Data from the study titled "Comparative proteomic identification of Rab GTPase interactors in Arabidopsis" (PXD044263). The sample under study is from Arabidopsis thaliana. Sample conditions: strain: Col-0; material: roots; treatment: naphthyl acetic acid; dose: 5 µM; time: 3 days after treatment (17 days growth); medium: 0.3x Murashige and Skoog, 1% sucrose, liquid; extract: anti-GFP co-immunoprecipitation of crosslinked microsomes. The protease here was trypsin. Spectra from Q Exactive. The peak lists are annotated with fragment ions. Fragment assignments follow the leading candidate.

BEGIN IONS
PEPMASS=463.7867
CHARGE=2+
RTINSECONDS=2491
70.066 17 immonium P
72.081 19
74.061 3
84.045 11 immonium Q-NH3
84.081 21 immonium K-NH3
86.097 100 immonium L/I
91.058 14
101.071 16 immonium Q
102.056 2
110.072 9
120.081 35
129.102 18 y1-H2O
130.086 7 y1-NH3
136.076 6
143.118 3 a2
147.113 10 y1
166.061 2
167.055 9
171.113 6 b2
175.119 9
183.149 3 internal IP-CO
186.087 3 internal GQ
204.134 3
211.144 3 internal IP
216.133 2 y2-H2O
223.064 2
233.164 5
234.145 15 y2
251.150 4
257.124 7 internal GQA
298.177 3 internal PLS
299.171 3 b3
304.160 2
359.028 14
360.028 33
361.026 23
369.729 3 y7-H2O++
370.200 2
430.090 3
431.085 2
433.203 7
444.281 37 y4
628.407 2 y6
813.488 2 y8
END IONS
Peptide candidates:
#1 LGQAIPLSK - very strong, 99%
PTMs: none
Formula: C42H75N11O12
Calculated monoisotopic mass: 925.5597 Da
Bonds covered: 6 of 8
Observed mass: 925.559 Da
Order not fixed by the main ion series: A4-I5, P6-L7